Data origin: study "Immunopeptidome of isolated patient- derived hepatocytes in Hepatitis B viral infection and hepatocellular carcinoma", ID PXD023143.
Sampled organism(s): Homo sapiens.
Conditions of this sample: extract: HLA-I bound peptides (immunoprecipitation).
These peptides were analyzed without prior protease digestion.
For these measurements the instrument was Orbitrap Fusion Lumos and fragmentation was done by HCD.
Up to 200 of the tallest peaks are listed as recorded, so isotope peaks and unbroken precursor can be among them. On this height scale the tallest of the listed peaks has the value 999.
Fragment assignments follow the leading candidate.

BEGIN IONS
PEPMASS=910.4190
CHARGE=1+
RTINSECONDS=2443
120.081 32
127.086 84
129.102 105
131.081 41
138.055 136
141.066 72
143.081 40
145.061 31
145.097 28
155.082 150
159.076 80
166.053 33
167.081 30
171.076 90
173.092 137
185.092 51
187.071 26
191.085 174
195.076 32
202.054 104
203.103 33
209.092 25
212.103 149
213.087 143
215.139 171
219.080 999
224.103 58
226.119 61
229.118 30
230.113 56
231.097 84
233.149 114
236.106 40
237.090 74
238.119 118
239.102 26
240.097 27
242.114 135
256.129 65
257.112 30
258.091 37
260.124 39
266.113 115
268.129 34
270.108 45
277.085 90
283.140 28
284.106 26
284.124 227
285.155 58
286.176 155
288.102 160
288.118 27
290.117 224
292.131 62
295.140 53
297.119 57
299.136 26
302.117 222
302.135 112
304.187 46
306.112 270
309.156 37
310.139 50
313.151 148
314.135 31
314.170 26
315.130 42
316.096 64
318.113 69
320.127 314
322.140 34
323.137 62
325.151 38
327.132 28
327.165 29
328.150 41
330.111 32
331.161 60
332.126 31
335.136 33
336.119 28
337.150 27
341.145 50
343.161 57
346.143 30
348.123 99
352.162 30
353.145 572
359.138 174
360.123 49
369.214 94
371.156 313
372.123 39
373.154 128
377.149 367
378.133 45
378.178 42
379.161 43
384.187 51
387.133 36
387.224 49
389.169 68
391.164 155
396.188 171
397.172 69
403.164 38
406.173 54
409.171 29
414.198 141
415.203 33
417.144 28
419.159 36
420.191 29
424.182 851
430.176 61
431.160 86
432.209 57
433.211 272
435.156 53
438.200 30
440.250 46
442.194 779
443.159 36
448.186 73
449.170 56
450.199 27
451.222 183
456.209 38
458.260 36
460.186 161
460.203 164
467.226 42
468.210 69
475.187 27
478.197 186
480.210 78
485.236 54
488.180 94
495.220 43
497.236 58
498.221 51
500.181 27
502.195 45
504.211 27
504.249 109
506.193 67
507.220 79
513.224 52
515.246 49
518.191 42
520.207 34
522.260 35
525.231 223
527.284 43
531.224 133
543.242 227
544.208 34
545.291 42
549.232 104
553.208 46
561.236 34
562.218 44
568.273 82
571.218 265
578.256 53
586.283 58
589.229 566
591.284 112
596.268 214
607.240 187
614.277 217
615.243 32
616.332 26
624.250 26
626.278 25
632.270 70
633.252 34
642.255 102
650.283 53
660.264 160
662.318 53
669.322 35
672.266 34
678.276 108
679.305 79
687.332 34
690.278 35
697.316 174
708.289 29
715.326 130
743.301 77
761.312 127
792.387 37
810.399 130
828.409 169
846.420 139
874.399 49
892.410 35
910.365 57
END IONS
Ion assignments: 203.10 [a2], 212.10 [int. ASA-H2O], 215.14 [y2-H2O], 230.11 [int. ASA], 231.10 [b2], 233.15 [y2], 242.11 [int. TAS-H2O], 260.12 [int. TAS], 286.18 [y3-H2O], 288.10 [int. SAM[Oxidation]-H2O], 290.12 [int. AM[Oxidation]A], 302.12 [int. M[Oxidation]AT-H2O], 302.14 [b3], 304.19 [y3], 306.11 [int. SAM[Oxidation]], 320.13 [int. M[Oxidation]AT], 331.16 [int. TASA], 371.16 [b4-H2O], 377.15 [int. ASAM[Oxidation]], 387.22 [y4-CH4SO], 389.17 [b4], 391.16 [int. AM[Oxidation]AT], 432.21 [a5], 433.21 [y4-H2O], 442.19 [b5-H2O], 451.22 [y4], 458.26 [y5-CH4SO], 460.20 [b5], 504.25 [y5-H2O], 522.26 [y5], 543.24 [b6-CH4SO], 545.29 [y6-CH4SO], 589.23 [b6-H2O], 591.28 [y6-H2O], 607.24 [b6], 614.28 [b7-CH4SO], 616.33 [y7-CH4SO], 650.28 [a7], 660.26 [b7-H2O], 662.32 [y7-H2O], 678.28 [b7], 715.33 [b8-CH4SO], 761.31 [b8-H2O], 846.42 [prec-CH4SO], 892.41 [prec-H2O]
Peptide call: ETASAM[Oxidation]ATL
Confidence in the match: almost certain, 99%
Next best: none
Modifications: oxidation on M6
Error: +0.4 ppm
Share of listed intensity explained: 37%
Backbone bonds with an ion: 6 of 8
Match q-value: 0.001
Source protein: Lysine-specific demethylase 5B (KDM5B, Q9UGL1)
Position in protein: 1137-1145